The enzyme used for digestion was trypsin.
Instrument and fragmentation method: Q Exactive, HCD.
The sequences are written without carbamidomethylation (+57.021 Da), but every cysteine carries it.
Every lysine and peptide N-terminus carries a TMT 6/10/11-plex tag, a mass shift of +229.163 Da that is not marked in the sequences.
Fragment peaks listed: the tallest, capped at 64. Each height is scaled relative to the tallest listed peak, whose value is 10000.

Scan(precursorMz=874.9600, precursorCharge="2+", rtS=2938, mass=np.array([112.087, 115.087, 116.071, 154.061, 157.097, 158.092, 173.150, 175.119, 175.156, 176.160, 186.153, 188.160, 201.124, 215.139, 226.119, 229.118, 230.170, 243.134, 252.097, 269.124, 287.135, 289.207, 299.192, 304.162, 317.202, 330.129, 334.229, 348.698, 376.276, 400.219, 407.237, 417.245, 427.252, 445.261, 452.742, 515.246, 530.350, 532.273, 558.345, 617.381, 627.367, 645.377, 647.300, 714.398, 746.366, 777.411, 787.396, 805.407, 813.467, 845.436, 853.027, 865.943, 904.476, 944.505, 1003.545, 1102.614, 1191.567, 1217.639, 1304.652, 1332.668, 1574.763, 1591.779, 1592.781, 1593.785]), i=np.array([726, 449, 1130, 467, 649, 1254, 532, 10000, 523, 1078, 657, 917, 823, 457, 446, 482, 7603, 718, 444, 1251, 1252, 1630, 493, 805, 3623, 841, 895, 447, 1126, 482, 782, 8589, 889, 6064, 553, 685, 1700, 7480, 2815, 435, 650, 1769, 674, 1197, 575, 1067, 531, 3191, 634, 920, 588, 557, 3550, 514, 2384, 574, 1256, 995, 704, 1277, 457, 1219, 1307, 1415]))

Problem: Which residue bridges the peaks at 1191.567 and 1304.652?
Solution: With a residue mass of 113.084, leucine or isoleucine (L/I) matches the gap of 113.085.

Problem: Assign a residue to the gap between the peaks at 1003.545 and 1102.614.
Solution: Observed difference: 99.069. Matching residue: valine (V). Residue mass: 99.068.

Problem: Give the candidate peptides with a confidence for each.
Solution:
  SQLSCVVVDDIER - near certain, 99%

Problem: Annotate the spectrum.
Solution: 112.09 = R-NH3 immonium, 158.09 = y1-NH3, 175.12 = y1, 201.12 = int(LS), 215.14 = int(IE-CO), 229.12 = int(DI), 230.17 = intact tag, 243.13 = int(IE), 287.14 = y2-NH3, 289.21 = a1, 304.16 = y2, 317.20 = b1, 330.13 = int(VDD), 400.22 = y3-NH3, 417.25 = y3, 427.25 = b2-H2O, 445.26 = b2, 515.25 = y4-NH3, 530.35 = a3, 532.27 = y4, 558.35 = b3, 617.38 = a4, 627.37 = b4-H2O, 645.38 = b4, 647.30 = y5, 746.37 = y6, 777.41 = a5, 787.40 = b5-H2O, 805.41 = b5, 845.44 = y7, 865.94 = precursor-H2O^2, 904.48 = b6, 944.51 = y8, 1003.55 = b7, 1102.61 = b8, 1191.57 = y10, 1217.64 = b9, 1304.65 = y11, 1332.67 = b10

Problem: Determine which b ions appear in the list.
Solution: b1, b2, b3, b4, b5, b6, b7, b8, b9 and b10.

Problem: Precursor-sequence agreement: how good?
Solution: The m/z should be 874.9561 in theory, so the error is +4.4 ppm.